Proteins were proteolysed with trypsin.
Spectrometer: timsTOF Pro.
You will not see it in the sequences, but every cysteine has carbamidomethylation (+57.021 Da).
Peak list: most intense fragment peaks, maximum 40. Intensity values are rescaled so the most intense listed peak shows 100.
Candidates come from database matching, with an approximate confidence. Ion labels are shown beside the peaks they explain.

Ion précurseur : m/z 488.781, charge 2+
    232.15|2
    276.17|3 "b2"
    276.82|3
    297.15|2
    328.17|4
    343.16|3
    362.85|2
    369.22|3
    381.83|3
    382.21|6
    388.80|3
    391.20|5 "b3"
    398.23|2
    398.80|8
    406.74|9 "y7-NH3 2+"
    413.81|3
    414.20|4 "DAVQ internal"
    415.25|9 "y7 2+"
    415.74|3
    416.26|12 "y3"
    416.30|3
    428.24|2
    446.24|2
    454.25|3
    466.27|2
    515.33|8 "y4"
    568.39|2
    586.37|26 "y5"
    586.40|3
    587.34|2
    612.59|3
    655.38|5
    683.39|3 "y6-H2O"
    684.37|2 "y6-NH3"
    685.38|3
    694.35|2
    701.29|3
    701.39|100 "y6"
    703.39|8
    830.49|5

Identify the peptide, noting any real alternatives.
* FKDAVQLR (near certain, 99%)

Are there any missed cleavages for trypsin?
1, C-terminal to K2.

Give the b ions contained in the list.
b2 and b3.